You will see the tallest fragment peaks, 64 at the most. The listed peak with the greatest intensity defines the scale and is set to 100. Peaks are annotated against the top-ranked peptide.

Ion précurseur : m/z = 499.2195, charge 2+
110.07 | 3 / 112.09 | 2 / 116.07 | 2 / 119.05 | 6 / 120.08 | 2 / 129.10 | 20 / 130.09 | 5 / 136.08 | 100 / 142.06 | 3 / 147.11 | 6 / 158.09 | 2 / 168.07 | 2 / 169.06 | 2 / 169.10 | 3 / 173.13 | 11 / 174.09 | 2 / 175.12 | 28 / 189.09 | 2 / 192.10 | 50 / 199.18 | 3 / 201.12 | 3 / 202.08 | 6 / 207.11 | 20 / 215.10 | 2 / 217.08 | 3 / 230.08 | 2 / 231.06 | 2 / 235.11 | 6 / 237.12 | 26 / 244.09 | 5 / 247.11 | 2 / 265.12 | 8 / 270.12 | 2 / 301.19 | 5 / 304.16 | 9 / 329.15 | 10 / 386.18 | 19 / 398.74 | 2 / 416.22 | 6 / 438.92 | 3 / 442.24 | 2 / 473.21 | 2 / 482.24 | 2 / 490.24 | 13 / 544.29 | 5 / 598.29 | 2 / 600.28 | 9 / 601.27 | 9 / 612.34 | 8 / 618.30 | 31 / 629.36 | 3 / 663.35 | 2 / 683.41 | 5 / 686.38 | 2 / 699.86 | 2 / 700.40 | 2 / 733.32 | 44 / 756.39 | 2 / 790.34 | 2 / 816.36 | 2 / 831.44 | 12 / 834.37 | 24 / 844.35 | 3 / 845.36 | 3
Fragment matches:
y1 +R 175.12
y2 +E 304.16
y3 +W 490.24
y4 +Q 618.30
y5 +D 733.32
y6 +T 834.37
b2 +YT 265.12
y1-NH3 158.09
y3-NH3 473.21
y4-H2O 600.28
y4-NH3 601.27
y6-H2O 816.36
b2-H2O 247.11
a2 237.12
int TD-CO 189.09
int TD 217.08
int DQ 244.09
Imm-R-NH3 112.09
Imm-Y 136.08
Top hit: YTDQWER
Probability correct: 0.99
Modified residues: none; Molecular formula: C44H60N12O15; Calculated monoisotopic mass: 996.4301 Da; Backbone bonds with an ion: 6 of 6; Neutral mass: 996.424 Da; Order not shown by the fragments: none

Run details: The biological material was derived from Homo sapiens. Spectra were acquired by HCD fragmentation.